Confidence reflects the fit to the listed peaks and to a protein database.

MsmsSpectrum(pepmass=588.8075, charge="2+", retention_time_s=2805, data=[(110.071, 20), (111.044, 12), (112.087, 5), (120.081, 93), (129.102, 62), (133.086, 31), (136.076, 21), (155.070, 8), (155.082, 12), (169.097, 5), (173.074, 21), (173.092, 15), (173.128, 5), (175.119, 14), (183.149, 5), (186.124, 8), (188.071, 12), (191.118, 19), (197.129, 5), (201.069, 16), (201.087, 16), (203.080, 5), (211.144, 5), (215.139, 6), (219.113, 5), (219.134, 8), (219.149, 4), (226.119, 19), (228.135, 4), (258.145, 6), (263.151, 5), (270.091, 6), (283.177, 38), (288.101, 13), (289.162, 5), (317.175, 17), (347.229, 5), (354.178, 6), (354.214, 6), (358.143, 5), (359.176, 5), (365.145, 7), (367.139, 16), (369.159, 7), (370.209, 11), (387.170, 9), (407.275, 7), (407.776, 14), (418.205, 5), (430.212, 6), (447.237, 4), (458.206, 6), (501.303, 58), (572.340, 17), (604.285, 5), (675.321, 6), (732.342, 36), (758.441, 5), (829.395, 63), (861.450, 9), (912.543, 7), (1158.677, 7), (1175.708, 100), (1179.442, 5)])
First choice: FAPCSVAPGKSL
Confidence: near certain, 99%
Modified residues: none | Molecular formula: C53H85N13O15S | Mass error: -0.4 ppm | Matched intensity: 34% | Species: Homo sapiens | Observed mass: 1175.600 Da | Order not shown by the fragments: F1-A2, S5-V6, P8-G9, S11-L12
Annotated peaks: 120.081 [imm. F], 191.118 [a2], 219.113 [b2], 219.134 [y2], 226.119 [internal-APG], 258.145 [internal-SVA], 270.091 [internal-PCS-H2O], 283.177 [internal-PGK], 288.101 [internal-PCS], 347.229 [y3], 354.214 [internal-APGK], 370.209 [internal-PGKS], 387.170 [internal-PCSV], 458.206 [internal-PCSVA], 501.303 [y5], 572.340 [y6], 758.441 [y8], 861.450 [y9]

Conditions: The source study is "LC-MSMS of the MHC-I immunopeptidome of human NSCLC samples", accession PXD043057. The biological source of the sample is Homo sapiens. Experimental condition: material: lung tumor tissue; clinical group: non-small cell lung carcinoma; extract: MHC class I immunoprecipitation (W6/32), eluted peptides. Prep note: protease digestion skipped. Data acquired on orbitrap.